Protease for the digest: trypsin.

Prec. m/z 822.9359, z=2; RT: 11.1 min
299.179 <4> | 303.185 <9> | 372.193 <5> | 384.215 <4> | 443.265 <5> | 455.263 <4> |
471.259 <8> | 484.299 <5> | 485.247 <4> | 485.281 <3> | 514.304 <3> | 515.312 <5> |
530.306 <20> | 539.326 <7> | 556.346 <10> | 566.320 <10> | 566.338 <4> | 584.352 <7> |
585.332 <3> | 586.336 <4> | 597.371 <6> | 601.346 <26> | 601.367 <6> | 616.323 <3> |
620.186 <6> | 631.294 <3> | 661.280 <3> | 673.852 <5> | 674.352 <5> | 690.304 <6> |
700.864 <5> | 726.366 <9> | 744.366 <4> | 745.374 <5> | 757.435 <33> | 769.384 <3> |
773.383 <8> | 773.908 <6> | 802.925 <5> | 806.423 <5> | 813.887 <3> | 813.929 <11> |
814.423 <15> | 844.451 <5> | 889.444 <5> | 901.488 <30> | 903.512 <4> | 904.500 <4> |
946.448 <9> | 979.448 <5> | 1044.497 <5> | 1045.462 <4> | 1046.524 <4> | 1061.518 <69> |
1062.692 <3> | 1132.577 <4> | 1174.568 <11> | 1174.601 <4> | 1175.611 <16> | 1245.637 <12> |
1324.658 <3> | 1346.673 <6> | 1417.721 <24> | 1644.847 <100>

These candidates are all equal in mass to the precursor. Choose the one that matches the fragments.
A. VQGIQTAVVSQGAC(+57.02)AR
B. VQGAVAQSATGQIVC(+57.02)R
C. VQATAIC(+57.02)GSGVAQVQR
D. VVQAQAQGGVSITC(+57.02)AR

Candidate C. Counting the matched b and y ions gives 2 for A, 3 for B, 16 for C and 2 for D.

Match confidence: 0.99
Fragment assignments:
a5 443.265
b5 471.259
y4 530.306
a6 556.346
b6-H2O 566.338
b6 584.352
y5 601.346
y13++ 673.852
y13++ M+1 674.352
y14-NH3++ 700.864
b7-H2O 726.366
b7 744.366
y7 757.435
y15++ 773.383
precursor-H2O++ 813.929
precursor-NH3++ 814.423
y8 844.451
y9 901.488
b11 1044.497
y10 1061.518
y11 1174.601
y12 1245.637
b14-H2O 1324.658
y13 1346.673
y14 1417.721
precursor 1644.847